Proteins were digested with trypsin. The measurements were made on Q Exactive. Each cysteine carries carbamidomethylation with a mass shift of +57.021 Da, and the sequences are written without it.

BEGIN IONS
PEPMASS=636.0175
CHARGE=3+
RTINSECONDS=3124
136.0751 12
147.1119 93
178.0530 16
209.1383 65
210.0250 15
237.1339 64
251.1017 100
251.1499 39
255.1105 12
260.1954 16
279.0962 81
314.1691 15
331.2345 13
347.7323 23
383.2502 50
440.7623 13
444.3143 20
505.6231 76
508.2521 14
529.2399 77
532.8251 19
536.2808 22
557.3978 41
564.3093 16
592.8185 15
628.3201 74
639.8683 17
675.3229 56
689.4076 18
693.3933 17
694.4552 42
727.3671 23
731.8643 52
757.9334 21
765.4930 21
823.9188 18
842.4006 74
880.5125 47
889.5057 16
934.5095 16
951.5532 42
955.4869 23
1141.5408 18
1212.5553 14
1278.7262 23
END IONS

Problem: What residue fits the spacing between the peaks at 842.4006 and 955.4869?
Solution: With a residue mass of 113.0841, leucine or isoleucine (L/I) matches the gap of 113.0863.

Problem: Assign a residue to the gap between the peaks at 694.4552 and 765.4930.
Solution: The two peaks differ by 71.0378; this matches alanine (A), residue mass 71.0371.

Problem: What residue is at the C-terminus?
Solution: K = lysine.

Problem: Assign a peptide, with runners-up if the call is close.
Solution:
  DYIHVVDLADAHLLALK	99%

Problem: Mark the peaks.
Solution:
251.1017 → a2
147.1119 → y1
279.0962 → b2
529.2399 → b4
505.6231 → y14 3+
842.4006 → b7
209.1383 → HV-CO internal
237.1339 → HV internal
675.3229 → b12 2+
731.8643 → b13 2+
383.2502 → y7 2+
880.5125 → y8
951.5532 → y9
694.4552 → y6
557.3978 → y5
251.1499 → IH internal
1278.7262 → y12
347.7323 → y6 2+
955.4869 → b8
727.3671 → b6
757.9334 → y14 2+
765.4930 → y7
444.3143 → y4
532.8251 → y10 2+
823.9188 → b15 2+
1141.5408 → b10
689.4076 → y13 2+
639.8683 → y12 2+
260.1954 → y2
314.1691 → VVD internal
331.2345 → y3
440.7623 → y8 2+
136.0751 → immonium Y